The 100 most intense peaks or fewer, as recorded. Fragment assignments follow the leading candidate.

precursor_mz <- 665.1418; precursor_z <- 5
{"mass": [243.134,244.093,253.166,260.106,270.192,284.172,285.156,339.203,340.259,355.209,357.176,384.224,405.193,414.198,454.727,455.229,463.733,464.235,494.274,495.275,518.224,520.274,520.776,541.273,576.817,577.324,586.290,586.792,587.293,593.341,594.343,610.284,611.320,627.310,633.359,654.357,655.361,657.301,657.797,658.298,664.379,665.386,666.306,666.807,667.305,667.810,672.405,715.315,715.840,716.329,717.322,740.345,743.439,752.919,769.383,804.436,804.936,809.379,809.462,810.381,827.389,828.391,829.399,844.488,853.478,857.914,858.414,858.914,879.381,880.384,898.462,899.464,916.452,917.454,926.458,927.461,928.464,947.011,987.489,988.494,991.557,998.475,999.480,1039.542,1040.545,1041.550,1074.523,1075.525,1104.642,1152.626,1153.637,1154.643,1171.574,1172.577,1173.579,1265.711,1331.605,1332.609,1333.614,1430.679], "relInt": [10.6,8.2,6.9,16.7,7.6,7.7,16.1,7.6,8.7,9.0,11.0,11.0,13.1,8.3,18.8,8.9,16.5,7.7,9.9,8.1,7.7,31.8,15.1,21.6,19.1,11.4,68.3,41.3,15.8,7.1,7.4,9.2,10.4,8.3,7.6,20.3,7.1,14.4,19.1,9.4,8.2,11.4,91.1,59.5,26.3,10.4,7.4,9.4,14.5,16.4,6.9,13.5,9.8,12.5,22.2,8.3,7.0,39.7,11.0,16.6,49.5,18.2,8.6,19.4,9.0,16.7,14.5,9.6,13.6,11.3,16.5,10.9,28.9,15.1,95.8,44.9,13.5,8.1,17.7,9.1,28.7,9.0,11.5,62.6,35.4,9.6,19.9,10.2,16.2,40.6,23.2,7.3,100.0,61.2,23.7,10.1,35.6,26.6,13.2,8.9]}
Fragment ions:
243.134	internal-IE
244.093	internal-EN
253.166	b2-NH3
260.106	internal-VC[Carbamidomethyl]
270.192	b2
284.172	y2
285.156	internal-GNL
355.209	y3
357.176	internal-IEN
384.224	internal-VGNL
405.193	b7-H2O++
414.198	b7++
454.727	b8-H2O++
455.229	b8-H2O++ iso1
463.733	b8++
464.235	b8++ iso1
518.224	internal-PSAFD
520.274	b9++
520.776	b9++ iso1
541.273	y5
576.817	b10++
586.290	y11++
586.792	y11++ iso1
587.293	y11++ iso2
611.320	b5
633.359	b11++
654.357	y6
655.361	y6 iso1
657.301	y12-H2O++
657.797	y12-NH3++
658.298	y12-NH3++ iso1
715.840	y13++
769.383	y7
804.436	b14++
804.936	b14++ iso1
809.379	b7-H2O
810.381	b7-H2O iso1
827.389	b7
828.391	b7 iso1
829.399	b7 iso2
857.914	y16++
858.414	y16++ iso1
858.914	y16++ iso2
898.462	a8
899.464	a8 iso1
916.452	y8
917.454	y8 iso1
926.458	b8
927.461	b8 iso1
928.464	b8 iso2
987.489	y9
988.494	y9 iso1
1039.542	b9
1040.545	b9 iso1
1041.550	b9 iso2
1074.523	y10
1075.525	y10 iso1
1152.626	b10
1153.637	b10 iso1
1154.643	b10 iso2
1171.574	y11
1172.577	y11 iso1
1173.579	y11 iso2
1265.711	b11
1331.605	y12
1332.609	y12 iso1
1333.614	y12 iso2
1430.679	y13
Candidate: LRPEDESVLLIENVGNLVC[Carbamidomethyl]PSAFDLGEAHK
Estimated confidence: 0.99
Modified residues: carbamidomethylation on C19 | Elemental formula: C145H233N39O48S | Bond coverage: 19 of 29 | From protein: Hydrogenase maturation factor HypB (hypB2, Q7WXM8) | Position in protein: 182-211 | Order taken from the database: L1-R2, P3-D5, E6-S7, E12-V14, G15-L17, G26-E27, H29-K30
Looks chimeric with: LLIFTAALLAER [z=2] - b3 340.259, y6 672.405, y7 743.439, y8 844.488, y9 991.557, y10 1104.642

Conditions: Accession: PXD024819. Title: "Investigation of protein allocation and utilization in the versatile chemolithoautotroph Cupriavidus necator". Sample origin: Cupriavidus necator H16. For digestion, trypsin was used. The measurements used Q Exactive HF as the mass spectrometer and HCD for fragmentation.